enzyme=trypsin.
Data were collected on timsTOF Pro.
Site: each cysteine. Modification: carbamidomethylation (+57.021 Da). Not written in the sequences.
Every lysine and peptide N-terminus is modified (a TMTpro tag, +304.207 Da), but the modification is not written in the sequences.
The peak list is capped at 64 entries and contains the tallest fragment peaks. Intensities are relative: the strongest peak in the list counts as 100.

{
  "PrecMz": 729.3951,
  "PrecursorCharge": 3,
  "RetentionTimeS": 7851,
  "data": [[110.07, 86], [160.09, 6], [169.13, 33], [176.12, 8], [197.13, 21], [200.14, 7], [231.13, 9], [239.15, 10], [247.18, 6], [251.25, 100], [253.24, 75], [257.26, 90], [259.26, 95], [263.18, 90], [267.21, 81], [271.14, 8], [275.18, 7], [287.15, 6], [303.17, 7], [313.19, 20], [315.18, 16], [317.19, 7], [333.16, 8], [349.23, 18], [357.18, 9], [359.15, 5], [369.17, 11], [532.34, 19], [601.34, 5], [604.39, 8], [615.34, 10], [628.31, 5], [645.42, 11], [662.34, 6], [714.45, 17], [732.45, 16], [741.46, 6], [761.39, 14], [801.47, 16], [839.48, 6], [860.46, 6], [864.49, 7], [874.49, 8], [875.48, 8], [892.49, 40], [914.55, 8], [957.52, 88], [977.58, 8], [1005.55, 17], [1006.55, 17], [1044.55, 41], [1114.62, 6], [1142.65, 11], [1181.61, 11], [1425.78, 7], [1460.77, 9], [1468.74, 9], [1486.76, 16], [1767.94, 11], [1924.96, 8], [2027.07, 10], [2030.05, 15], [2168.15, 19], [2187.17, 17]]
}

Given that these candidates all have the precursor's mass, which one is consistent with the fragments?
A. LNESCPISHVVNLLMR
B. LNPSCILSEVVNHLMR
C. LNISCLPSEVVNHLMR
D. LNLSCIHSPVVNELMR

LNLSCIHSPVVNELMR (D). Match counts for b and y ions: 3 for A, 3 for B, 7 for C and 15 for D.

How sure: very strong
Fragment ions:
110.07	imm. H
313.19	VVN internal
532.34	b2
615.34	b8++
645.42	b3
662.34	y5
714.45	b4-H2O
732.45	b4
761.39	y6
860.46	y7
864.49	a5
874.49	b5-H2O
875.48	b5-NH3
892.49	b5
957.52	y8
1006.55	b15++
1044.55	y9
1142.65	b7
1181.61	y10
1425.78	b10
1767.94	b13